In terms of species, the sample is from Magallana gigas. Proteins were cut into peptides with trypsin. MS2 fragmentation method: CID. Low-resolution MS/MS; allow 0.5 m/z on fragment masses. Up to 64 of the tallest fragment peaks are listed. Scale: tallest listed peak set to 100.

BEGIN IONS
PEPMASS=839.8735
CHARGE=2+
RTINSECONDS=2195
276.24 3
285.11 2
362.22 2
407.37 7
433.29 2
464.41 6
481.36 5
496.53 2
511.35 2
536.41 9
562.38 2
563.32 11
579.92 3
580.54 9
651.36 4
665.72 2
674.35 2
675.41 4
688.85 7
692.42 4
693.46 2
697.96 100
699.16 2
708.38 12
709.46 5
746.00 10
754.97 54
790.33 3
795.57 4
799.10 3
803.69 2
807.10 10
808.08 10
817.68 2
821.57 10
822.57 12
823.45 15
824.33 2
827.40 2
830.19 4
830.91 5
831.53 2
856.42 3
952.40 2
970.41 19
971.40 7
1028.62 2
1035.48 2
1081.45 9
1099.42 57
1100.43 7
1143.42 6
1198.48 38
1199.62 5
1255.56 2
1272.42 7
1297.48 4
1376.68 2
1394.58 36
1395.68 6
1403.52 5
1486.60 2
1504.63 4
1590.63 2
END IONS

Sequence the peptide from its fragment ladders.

Given a precursor m/z of 839.8735 and a charge of 2+, the neutral mass equals 1677.732 Da.

The y ions, taken from the C-terminus, build up from water plus a proton (19.018):
y2 276.24: +257.22 = tentatively A + W, or E + K/Q, or R + T, order unknown
y3 407.37: +131.13 = M
y4 536.41: +129.04 = E
y5 651.36: +114.95 = D
y6 708.38: +57.02 = G
y7 823.45: +115.07 = D
y8 970.41: +146.96 = a gap consistent with F, or M(+15.99)
y9 1099.42: +129.01 = E
y10 1198.48: +99.06 = V
y11 1297.48: +99.00 = V
y12 1394.58: +97.10 = P
Between the last y ion and the whole peptide (MH+): 284.16 = tentatively F + H, or H + M(+15.99), or K/Q + R, order unknown

b series | from N-terminus | start H+ (1.007):
b(n) 285.11: +284.10 = tentatively F + H, or H + M(+15.99), or K/Q + R, order unknown
b(n) 481.36: +196.25 = tentatively P + V, order unknown
b(n) 580.54: +99.18 = V
b(n) 856.42: +275.88 = tentatively E + F, or E + M(+15.99), or L/I + Y, order unknown
b(n) 1028.62: +172.20 = tentatively A + T, or D + G, order unknown
b(n) 1143.42: +114.80 = D
b(n) 1272.42: +129.00 = E
b(n) 1403.52: +131.10 = M
b(n) 1504.63: +101.11 = T
Delta (MH+ - H2O - last b): 156.10 = R

So far the sequence reads [gap 284.10]PVVE[gap 146.96]DGDEMTR, with masses in place of the unread parts.

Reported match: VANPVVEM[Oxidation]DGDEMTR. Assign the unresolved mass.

VAN accounts for the 284.10 gap (calc. 284.148).
M[Oxidation] accounts for the 146.96 gap (calc. 147.035).
Peptide mass: 1677.734 Da (calculated).

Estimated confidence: almost certain
Labelled peaks: y2 276.24; y3 407.37; y4 536.41; y5 651.36; y6 708.38; y7 823.45; y8 970.41; y9 1099.42; y10 1198.48; y11 1297.48; y12 1394.58; y12^2+ 697.96; y13^2+ 754.97; y14^2+ 790.33; b3 285.11; b5 481.36; b6 580.54; b8 856.42; b10 1028.62; b11 1143.42; b12 1272.42; b13 1403.52; b14 1504.63; y8-H2O 952.40; y9-H2O 1081.45; y12-H2O 1376.68; y13-H2O^2+ 746.00; b5-NH3 464.41; b6-H2O 562.38; b6-NH3 563.32; b7-NH3 692.42; b12-NH3 1255.56; b14-H2O 1486.60; p-H2O^2+ 830.91; b7-NH3 iso1 693.46; y7 iso1 824.33; y9 iso1 1100.43; y10 iso1 1199.62; y12 iso1 1395.68